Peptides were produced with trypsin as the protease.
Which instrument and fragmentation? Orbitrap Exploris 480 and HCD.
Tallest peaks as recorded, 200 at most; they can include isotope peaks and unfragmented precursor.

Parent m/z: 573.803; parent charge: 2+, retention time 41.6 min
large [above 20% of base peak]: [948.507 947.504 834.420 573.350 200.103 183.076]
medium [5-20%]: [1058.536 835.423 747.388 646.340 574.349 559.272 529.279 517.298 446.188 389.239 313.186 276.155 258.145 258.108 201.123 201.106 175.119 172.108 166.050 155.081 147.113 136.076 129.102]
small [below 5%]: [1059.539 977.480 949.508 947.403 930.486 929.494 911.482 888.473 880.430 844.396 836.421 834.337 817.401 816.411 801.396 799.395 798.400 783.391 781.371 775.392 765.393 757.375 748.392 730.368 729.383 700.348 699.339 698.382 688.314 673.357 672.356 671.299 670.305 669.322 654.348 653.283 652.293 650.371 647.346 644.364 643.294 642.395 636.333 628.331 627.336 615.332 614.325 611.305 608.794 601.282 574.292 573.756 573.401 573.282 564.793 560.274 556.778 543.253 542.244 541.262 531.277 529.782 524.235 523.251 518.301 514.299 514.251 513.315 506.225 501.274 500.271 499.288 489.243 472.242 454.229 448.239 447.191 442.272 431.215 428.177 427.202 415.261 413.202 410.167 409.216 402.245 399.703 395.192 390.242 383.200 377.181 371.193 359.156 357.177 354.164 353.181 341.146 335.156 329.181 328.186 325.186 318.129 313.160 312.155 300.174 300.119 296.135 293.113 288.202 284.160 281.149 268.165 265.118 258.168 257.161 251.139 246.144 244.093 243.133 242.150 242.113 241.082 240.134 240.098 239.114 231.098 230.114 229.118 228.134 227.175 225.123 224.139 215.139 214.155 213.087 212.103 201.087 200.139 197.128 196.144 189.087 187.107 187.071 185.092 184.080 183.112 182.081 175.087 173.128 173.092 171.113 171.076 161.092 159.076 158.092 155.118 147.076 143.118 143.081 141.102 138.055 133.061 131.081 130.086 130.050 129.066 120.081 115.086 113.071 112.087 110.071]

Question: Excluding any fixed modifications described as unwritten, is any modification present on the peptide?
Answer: No modifications to list.

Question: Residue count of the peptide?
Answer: A total of 10 residues.

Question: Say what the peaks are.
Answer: y1-18 (129.102), y1-17 (130.086), y1 (147.113), int ST-28 (161.092), int ST-18 (171.076), a2 (172.108), int IS-28 (173.128), b2-17 (183.076), int IS-18 (183.112), b2-17 iso1 (184.080), int ST (189.087), b2 (200.103), b2 iso1 (201.106), int IS (201.123), int TE-18 (213.087), int QI-28 (214.155), int LE-28 (215.139), int LE-18 (225.123), int EQ-28 (230.114), int TE (231.098), int EQ-18 (240.098), int QI (242.150), int LE (243.133), int EQ (258.108), y2-18 (258.145), y2 (276.155), int STE-18 (300.119), b3 (313.186), int STE (318.129), int QIS (329.181), int TEQ-18 (341.146), int EQL-18 (353.181), int TEQ (359.156), int EQL (371.193), y3 (389.239), y3 iso1 (390.242), int ISTE (431.215), int STEQ (446.188), int STEQ iso1 (447.191), int TEQL (472.242), y4-18 (499.288), y4-17 (500.271), y4-17 iso1 (501.274), y4 (517.298), y4 iso1 (518.301), y9-18^2 (529.279), y9-18^2 iso1 (529.782), precursor-18^2 (564.793), y5-18 (628.331), y5 (646.340), y5 iso1 (647.346), y6-18 (729.383), y6-17 (730.368), y6 (747.388), y6 iso1 (748.392), y7-18 (816.411), y7 (834.420), y7 iso1 (835.423), y7 iso2 (836.421), y8-18 (929.494), y8-17 (930.486), y8 (947.504), y8 iso1 (948.507), y8 iso2 (949.508), y9-17 (1058.536), y9-17 iso1 (1059.539)

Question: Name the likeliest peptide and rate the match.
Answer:
1. AQISTEQLEK, 0.99

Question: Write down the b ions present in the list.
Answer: b2 and b3.

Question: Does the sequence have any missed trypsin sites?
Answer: The peptide contains none.